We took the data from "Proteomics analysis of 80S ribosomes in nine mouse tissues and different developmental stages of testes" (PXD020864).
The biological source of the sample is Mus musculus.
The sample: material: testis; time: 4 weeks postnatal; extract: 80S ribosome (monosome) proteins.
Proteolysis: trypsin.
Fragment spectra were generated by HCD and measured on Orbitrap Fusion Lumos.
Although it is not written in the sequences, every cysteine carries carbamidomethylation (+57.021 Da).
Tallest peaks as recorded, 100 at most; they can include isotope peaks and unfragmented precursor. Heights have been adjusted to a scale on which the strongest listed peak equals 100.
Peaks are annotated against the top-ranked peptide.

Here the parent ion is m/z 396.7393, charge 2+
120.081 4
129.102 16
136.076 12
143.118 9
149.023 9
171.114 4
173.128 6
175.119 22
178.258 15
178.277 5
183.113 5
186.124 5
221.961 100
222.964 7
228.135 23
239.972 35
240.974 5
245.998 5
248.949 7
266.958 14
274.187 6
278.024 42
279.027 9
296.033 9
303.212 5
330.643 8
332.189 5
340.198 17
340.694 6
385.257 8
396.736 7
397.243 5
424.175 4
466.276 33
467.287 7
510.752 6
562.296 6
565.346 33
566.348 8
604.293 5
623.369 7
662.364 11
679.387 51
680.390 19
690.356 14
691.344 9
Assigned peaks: 136.076 imm. Y, 143.118 a2, 171.114 b2, 175.119 y1, 228.135 b3, 274.187 y2, 340.198 y6++, 385.257 y3-NH3, 565.346 y4, 566.348 y4 iso1, 662.364 y6-NH3, 679.387 y6, 680.390 y6 iso1
Putative peptide: IGGYKVR
Reliability: 95%
Modifications: none; Chemical formula: C36H61N11O9; Precursor error: -1.7 ppm; Backbone bonds with an ion: 5 of 6